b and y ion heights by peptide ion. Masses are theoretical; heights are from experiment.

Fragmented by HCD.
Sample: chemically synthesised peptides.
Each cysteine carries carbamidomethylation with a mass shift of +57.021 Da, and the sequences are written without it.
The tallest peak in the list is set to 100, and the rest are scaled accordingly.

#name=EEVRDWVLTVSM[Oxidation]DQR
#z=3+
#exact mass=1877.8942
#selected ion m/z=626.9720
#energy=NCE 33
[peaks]
175.12  26% (y1)
303.18  35% (y2)
326.64  9% (y5^2+)
376.17  3% (y6^2+)
408.19  4% (b6^2+)
418.20  15% (y3)
514.26  3% (b4)
565.24  11% (y4)
629.29  17% (b5)
652.27  100% (y5)
751.34  39% (y6)
815.37  53% (b6)
852.39  43% (y7)
914.44  82% (b7)
965.47  17% (y8)
1027.52  27% (b8)
1128.57  10% (b9)
$$$$

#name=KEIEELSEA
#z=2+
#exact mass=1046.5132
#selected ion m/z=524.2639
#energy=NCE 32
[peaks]
219.10  18% (y2)
258.14  8% (b2)
306.13  16% (y3)
371.23  29% (b3)
415.22  10% (b7^2+)
500.27  29% (b4)
629.31  100% (b5)
742.40  85% (b6)
829.43  66% (b7)
958.47  33% (b8)
$$$$

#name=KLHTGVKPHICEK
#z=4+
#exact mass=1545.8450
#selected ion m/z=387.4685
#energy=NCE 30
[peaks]
147.11  32% (y1)
190.13  5% (b3^2+)
242.19  4% (b2)
269.16  4% (b5^2+)
275.14  4% (y4^2+)
276.16  16% (y2)
343.67  12% (y5^2+)
356.53  5% (y9^3+)
371.23  4% (b10^3+)
390.21  11% (y10^3+)
392.19  47% (y6^2+)
435.90  44% (y11^3+)
436.19  61% (y3)
456.24  26% (y7^2+)
467.59  60% (b12^3+)
473.59  14% (y12^3+)
499.80  4% (b9^2+)
505.78  4% (y8^2+)
534.29  32% (y9^2+)
549.27  58% (y4)
584.81  54% (y10^2+)
653.34  4% (y11^2+)
686.33  30% (y5)
783.38  100% (y6)
911.48  7% (y7)
1067.57  4% (y9)
$$$$

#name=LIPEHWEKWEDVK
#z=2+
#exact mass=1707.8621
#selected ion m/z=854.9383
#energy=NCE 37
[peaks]
147.11  81% (y1)
227.18  9% (b2)
246.18  100% (y2)
361.21  29% (y3)
490.25  23% (y4)
628.81  22% (y9^2+)
676.33  35% (y5)
741.85  22% (y11^2+)
804.43  31% (y6)
933.47  21% (y7)
1119.55  36% (y8)
1256.61  13% (y9)
1482.70  10% (y11)
$$$$

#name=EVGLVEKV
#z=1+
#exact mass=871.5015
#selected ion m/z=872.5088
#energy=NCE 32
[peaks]
229.12  31% (b2)
246.18  55% (y2)
286.14  66% (b3)
375.22  45% (y3)
399.22  100% (b4)
474.29  43% (y4)
498.29  30% (b5)
587.38  5% (y5)
627.33  15% (b6)
644.40  26% (y6)
743.47  6% (y7)
755.43  13% (b7)
$$$$

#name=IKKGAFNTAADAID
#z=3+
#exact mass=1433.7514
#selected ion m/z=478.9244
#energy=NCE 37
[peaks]
134.04  100% (y1)
242.19  10% (b2)
247.13  10% (y2)
370.28  2% (b3)
380.23  1% (b7^2+)
430.75  11% (b8^2+)
466.27  18% (b9^2+)
498.34  4% (b5)
501.79  10% (b10^2+)
559.30  30% (b11^2+)
594.82  3% (b12^2+)
645.41  5% (b6)
759.45  5% (b7)
860.50  4% (b8)
931.54  5% (b9)
1002.57  2% (b10)
1117.60  5% (b11)
1188.64  3% (b12)
$$$$